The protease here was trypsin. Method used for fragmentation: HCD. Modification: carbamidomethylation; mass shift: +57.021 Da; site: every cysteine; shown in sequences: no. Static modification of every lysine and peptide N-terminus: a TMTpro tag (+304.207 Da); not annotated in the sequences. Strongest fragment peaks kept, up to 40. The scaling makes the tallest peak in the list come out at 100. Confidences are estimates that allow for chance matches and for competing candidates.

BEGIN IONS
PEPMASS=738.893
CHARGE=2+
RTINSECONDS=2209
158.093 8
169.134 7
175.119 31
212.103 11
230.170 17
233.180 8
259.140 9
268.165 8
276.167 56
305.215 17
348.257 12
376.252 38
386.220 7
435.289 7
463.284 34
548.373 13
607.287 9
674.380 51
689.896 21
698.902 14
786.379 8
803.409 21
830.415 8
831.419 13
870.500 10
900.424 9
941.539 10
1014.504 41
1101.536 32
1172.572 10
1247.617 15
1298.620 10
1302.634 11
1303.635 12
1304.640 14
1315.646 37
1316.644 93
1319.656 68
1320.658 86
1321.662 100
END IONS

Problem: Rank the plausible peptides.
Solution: ASPNPVAMETR (0.99)

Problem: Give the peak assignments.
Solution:
175.119  y1
276.167  y2
607.287  y5
803.409  y7
1014.504  y9
1101.536  y10
376.252  b1
463.284  b2
674.380  b4
870.500  b6
941.539  b7
158.093  y1-NH3
259.140  y2-NH3
786.379  y7-NH3
900.424  y8-NH3
348.257  a1
435.289  a2
268.165  internal PVA
305.215  tag ion

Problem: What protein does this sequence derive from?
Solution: Histone deacetylase complex subunit SAP130 (SAP130, Q9H0E3, Homo sapiens), residues 464 to 474.

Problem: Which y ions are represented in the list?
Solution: y1, y2, y5, y7, y9 and y10.